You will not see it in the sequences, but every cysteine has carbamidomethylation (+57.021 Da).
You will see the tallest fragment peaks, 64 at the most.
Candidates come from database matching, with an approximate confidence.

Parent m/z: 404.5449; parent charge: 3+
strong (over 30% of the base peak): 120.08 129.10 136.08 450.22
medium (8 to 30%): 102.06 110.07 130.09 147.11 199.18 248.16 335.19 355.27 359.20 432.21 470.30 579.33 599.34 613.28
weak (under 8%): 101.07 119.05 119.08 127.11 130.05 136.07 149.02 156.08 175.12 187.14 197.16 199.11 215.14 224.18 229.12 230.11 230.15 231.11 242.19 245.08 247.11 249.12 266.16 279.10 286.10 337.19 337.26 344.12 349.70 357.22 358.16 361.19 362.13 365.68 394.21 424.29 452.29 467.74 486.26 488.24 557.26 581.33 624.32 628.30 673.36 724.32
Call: KLIDEYDSTK [secure]
Mods: none
Formula: C53H86N12O20
Monoisotopic mass: 1210.6081 Da
Share of listed intensity explained: 66%
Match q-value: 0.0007
Protein match: Secretogranin-3 (Scg3, P47867)
Protein's organism: Mus musculus
Precursor neutral mass: 1210.613 Da
Order taken from the database: K1-L2
Matched peaks:
ion	m/z
Imm-E	102.06
y1-H2O	129.10
y1-NH3	130.09
Imm-Y	136.08
y1	147.11
b2-H2O	224.18
internal ID	229.12
y2-H2O	230.15
b2	242.19
internal DE	245.08
y2	248.16
internal YD	279.10
y3	335.19
b3-H2O	337.26
b3	355.27
internal IDE	358.16
y4-H2O	432.21
y4	450.22
b4-H2O	452.29
b4	470.30
b5-H2O	581.33
b5	599.34
y5	613.28
y6-H2O	724.32

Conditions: The analysed material came from Mus musculus. Sample details: material: cerebrospinal fluid; time: adult. Enzyme: trypsin. Fragment spectra were generated by HCD and measured on Q Exactive.